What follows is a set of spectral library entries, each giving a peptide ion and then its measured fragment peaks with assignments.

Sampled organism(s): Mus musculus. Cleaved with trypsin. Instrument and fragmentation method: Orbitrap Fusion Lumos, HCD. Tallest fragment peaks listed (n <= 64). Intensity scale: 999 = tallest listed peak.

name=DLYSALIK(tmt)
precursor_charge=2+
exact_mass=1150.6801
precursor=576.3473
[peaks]
120.081 22
136.076 803 <imm Y>
157.134 18
159.076 28 <SA internal>
175.119 16
176.160 14
178.086 15
178.202 68
183.113 27
199.180 26
201.123 607 <a2>
223.108 55 <YS-CO internal>
227.139 43
229.118 295 <b2>
230.170 205 <intact tag>
233.092 150 <YS-H2O internal>
237.123 37
248.181 18
249.160 40 <LY-CO internal>
251.103 80 <YS internal>
254.150 15 <SAL-H2O internal>
255.134 33
269.186 18
272.161 54 <SAL internal>
274.104 19
277.155 16 <LY internal>
297.181 16
300.155 19
304.129 136 <YSA-H2O internal>
319.165 14
322.140 41 <YSA internal>
341.182 17
346.177 26
347.160 23
359.249 25 <y1-NH3>
369.177 91
374.171 47 <b3-H2O>
375.272 22
376.276 999 <y1>
387.187 35
392.182 64 <b3>
407.229 19
417.213 18
419.156 23
435.224 16 <LYSA internal>
443.192 18
445.208 29
461.203 103 <b4-H2O>
475.345 15
479.214 31 <b4>
486.235 15
488.357 14
489.360 974 <y2>
504.245 26
505.229 20
521.292 14
532.240 68 <b5-H2O>
550.251 21 <b5>
602.444 617 <y3>
673.481 369 <y4>
742.502 31 <y5-H2O>
760.512 554 <y5>
770.497 21
923.575 96 <y6>
$$$$
Estimated confidence: secure, 99%

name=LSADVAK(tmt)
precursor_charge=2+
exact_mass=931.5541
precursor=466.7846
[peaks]
120.081 43
141.066 14
143.118 23 <VA-CO internal>
144.066 27
171.113 15 <VA internal>
173.128 630 <a2>
175.119 45
176.160 16
178.200 23
183.113 11 <b2-H2O>
187.071 17 <AD internal>
187.108 25 <DV-CO internal>
187.144 16
188.160 10
189.087 48
192.632 14
199.071 46
199.180 10
201.123 289 <b2>
203.103 17
213.087 10
215.103 13 <DV internal>
215.139 15
217.082 55
230.170 201 <intact tag>
231.097 25
233.165 12
239.114 11
241.191 17
248.148 15
248.181 32
251.150 11
254.150 12 <b3-H2O>
256.129 35
267.109 12
269.186 12
272.161 41 <b3>
284.161 21
298.140 11
300.156 22
312.156 45
326.135 11
330.166 10
367.229 39
369.177 17 <b4-H2O>
376.276 203 <y1>
387.188 71 <b4>
433.297 999
447.313 12 <y2>
489.360 45
490.319 13
491.322 21
495.288 30
546.382 329 <y3>
588.428 11
589.431 21
603.403 240
661.408 188 <y4>
714.316 14
714.435 13 <y5-H2O>
716.487 22
732.445 179 <y5>
819.472 14 <y6>
$$$$
Estimated confidence: secure, 99%